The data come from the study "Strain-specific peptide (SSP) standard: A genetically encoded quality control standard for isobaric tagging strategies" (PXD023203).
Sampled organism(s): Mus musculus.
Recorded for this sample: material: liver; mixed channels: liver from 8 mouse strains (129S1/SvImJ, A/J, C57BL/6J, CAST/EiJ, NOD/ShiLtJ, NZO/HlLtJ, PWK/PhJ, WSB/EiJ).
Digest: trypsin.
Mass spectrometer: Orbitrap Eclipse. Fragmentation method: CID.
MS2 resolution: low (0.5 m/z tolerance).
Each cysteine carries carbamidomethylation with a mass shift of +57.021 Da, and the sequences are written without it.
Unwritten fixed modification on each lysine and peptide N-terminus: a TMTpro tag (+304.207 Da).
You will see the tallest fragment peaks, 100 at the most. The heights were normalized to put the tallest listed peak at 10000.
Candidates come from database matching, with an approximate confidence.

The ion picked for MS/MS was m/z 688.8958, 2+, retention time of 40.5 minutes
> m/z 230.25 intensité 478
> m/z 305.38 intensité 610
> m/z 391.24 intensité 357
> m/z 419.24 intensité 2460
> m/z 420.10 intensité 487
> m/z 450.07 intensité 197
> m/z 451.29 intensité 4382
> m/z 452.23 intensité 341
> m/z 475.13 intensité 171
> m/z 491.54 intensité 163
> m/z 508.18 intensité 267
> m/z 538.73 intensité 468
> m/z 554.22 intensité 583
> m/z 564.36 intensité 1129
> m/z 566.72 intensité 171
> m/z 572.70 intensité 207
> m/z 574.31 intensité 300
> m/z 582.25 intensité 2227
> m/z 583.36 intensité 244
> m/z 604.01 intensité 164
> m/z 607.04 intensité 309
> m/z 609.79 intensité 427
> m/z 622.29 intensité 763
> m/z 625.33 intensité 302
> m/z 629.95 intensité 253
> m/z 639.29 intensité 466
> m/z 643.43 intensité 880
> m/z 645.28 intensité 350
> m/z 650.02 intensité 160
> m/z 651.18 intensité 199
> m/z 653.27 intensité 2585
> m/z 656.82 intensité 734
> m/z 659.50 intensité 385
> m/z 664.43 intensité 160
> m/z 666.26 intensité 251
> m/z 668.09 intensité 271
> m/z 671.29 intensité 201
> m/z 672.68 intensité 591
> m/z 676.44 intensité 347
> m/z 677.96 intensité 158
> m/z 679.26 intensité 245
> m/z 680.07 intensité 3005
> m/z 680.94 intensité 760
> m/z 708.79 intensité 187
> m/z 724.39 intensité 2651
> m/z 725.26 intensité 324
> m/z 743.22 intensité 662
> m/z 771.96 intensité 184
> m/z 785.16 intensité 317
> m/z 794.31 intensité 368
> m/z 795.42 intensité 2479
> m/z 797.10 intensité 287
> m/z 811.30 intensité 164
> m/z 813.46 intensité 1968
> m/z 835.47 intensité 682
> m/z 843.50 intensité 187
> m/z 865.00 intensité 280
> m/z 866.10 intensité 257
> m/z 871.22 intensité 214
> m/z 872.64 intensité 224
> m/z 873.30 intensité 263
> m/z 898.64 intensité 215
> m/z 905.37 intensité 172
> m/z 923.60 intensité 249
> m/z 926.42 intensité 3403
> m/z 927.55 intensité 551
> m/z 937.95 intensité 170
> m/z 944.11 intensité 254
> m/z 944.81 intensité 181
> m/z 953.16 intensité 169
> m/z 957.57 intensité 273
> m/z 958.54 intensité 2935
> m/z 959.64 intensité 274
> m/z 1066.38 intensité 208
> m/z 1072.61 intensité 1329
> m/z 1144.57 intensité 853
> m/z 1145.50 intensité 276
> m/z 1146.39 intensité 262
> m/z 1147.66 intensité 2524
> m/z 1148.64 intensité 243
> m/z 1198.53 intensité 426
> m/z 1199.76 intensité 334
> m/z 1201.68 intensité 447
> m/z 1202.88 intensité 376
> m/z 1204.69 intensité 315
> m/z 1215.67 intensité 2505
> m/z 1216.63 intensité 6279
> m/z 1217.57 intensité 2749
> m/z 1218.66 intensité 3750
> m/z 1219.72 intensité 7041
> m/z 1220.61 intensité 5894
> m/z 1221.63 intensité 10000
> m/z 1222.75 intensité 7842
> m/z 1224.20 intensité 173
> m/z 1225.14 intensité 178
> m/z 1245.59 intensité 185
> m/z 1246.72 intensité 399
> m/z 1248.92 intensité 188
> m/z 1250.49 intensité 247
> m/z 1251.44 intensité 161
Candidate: NFSAAMK [95%]
Modifications: only the fixed ones; Formula: C49[13C]14H103N11[15N]4O16S; Calculated monoisotopic mass: 1375.7779 Da; Explained intensity: 28%; Bond coverage: 3 of 6; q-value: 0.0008; Protein's organism: Mus musculus; Measured neutral mass: 1375.777 Da; Cleavage: one end was not made by the enzyme
Matched peaks:
  391.24 a1
  419.24 b1
  420.10 b1 isotope
  451.29 y1
  452.23 y1 isotope
  564.36 y2-H2O
  582.25 y2
  583.36 y2 isotope
  625.33 a3
  653.27 y3 or b3
  680.07 precursor-H2O^2+
  724.39 y4 or b4
  795.42 b5
  926.42 b6
  927.55 b6 isotope
  958.54 y6
  959.64 y6 isotope